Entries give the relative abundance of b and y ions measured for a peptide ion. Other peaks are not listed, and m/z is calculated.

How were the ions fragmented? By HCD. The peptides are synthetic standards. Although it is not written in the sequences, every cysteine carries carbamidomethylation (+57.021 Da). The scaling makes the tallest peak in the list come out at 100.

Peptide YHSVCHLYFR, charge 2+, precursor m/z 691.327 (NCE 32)
```
175.119: 14% "y1"
301.130: 100% "b2"
322.187: 5% "y2"
388.162: 13% "b3"
485.251: 6% "y3"
541.266: 7% "y8^2"
609.795: 38% "y9^2"
735.394: 13% "y5"
895.424: 27% "y6"
994.493: 22% "y7"
1060.467: 5% "b8"
1081.525: 100% "y8"
```

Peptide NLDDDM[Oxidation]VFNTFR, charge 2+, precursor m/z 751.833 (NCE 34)
```
175.119: 28% "y1"
228.134: 39% "b2"
322.187: 21% "y2"
343.161: 9% "b3"
423.235: 24% "y3"
458.188: 2% "b4"
537.278: 47% "y4"
573.215: 4% "b5"
684.346: 100% "y5"
720.250: 4% "b6"
783.415: 44% "y6"
819.319: 1% "b7"
930.450: 14% "y7"
1045.477: 11% "y8"
1160.504: 15% "y9"
1275.531: 29% "y10"
```

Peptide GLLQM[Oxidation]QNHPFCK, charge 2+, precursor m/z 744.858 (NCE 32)
```
147.113: 12% "y1"
171.113: 25% "b2"
284.197: 18% "b3"
307.143: 44% "y2"
412.255: 4% "b4"
454.212: 16% "y3"
539.234: 6% "y8^2"
551.265: 100% "y4"
559.291: 3% "b5"
603.263: 9% "y9^2"
659.805: 20% "y10^2"
688.324: 14% "y5"
716.347: 3% "y11^2"
801.392: 2% "b7"
802.366: 14% "y6"
930.425: 12% "y7"
938.451: 15% "b8"
1035.504: 2% "b9"
1077.460: 23% "y8"
1182.572: 2% "b10"
1205.519: 10% "y9"
1318.603: 4% "y10"
1342.603: 1% "b11"
```

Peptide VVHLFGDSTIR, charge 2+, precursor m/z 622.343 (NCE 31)
```
175.119: 21% "y1"
336.203: 59% "b3"
449.287: 7% "b4"
476.283: 22% "y4"
523.275: 90% "y9^2"
572.809: 8% "y10^2"
591.310: 2% "y5"
596.355: 3% "b5"
648.331: 29% "y6"
795.400: 100% "y7"
908.484: 69% "y8"
1045.542: 19% "y9"
```

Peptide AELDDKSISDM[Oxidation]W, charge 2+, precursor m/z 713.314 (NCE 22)
```
201.087: 100% "b2"
205.097: 67% "y1"
314.171: 27% "b3"
352.133: 56% "y2"
429.198: 13% "b4"
467.159: 29% "y3"
537.751: 24% "b10^2"
544.225: 14% "b5"
554.192: 66% "y4"
611.269: 57% "b11^2"
613.274: 78% "y10^2"
667.276: 13% "y5"
672.320: 44% "b6"
677.795: 7% "y11^2"
754.308: 17% "y6"
759.352: 20% "b7"
872.436: 87% "b8"
882.403: 16% "y7"
959.468: 30% "b9"
997.430: 30% "y8"
1074.495: 57% "b10"
1112.456: 77% "y9"
1221.530: 90% "b11"
1225.541: 85% "y10"
```

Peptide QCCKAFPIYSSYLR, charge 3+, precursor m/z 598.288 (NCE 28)
```
175.119: 6% "y1"
288.203: 3% "y2"
289.096: 2% "b2"
394.701: 3% "y6^2"
398.167: 4% "b6^2"
446.694: 10% "b7^2"
449.127: 1% "b3"
451.266: 6% "y3"
499.769: 33% "y8^2"
503.236: 7% "b8^2"
538.298: 17% "y4"
573.303: 3% "y9^2"
584.768: 2% "b9^2"
625.330: 51% "y5"
648.259: 3% "b5"
752.884: 4% "y12^2"
788.394: 100% "y6"
795.328: 14% "b6"
832.900: 3% "y13^2"
901.478: 16% "y7"
998.531: 27% "y8"
1005.464: 3% "b8"
```

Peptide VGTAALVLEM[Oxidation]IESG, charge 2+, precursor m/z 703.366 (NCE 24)
```
163.071: 100% "y2"
258.145: 11% "b3"
292.114: 25% "y3"
329.182: 10% "b4"
400.219: 27% "b5"
405.198: 12% "y4"
513.303: 87% "b6"
552.233: 23% "y5"
612.372: 83% "b7"
681.276: 19% "y6"
725.456: 23% "b8"
794.360: 58% "y7"
854.498: 15% "b9"
893.428: 22% "y8"
1001.534: 53% "b10"
1006.513: 14% "y9"
1114.618: 37% "b11"
1243.660: 38% "b12"
```

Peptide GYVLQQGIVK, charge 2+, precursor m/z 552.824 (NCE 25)
```
147.113: 17% "y1"
221.092: 58% "b2"
246.181: 15% "y2"
320.160: 69% "b3"
336.706: 2% "y6^2"
359.265: 3% "y3"
393.248: 12% "y7^2"
416.287: 14% "y4"
433.245: 13% "b4"
442.782: 36% "y8^2"
524.313: 4% "y9^2"
544.345: 25% "y5"
561.303: 4% "b5"
672.404: 67% "y6"
689.362: 3% "b6"
785.488: 100% "y7"
859.467: 5% "b8"
884.556: 37% "y8"
958.536: 5% "b9"
```

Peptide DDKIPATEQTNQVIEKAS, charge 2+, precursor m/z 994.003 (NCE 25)
```
305.182: 10% "y3"
359.156: 37% "b3"
434.225: 9% "y4"
472.240: 100% "b4"
547.309: 8% "y5"
569.293: 2% "b5"
640.330: 4% "b6"
646.377: 3% "y6"
671.318: 1% "b12^2"
720.852: 2% "b13^2"
741.378: 3% "b7"
758.386: 16% "y14^2"
777.394: 1% "b14^2"
814.928: 6% "y15^2"
841.915: 3% "b15^2"
870.420: 5% "b8"
878.976: 11% "y16^2"
888.479: 4% "y8"
905.963: 5% "b16^2"
936.489: 18% "y17^2"
941.481: 25% "b17^2"
989.526: 3% "y9"
998.479: 2% "b9"
1099.527: 2% "b10"
1117.585: 3% "y10"
1246.627: 3% "y11"
1347.675: 3% "y12"
1418.712: 1% "y13"
1440.697: 2% "b13"
1515.765: 25% "y14"
1553.781: 2% "b14"
```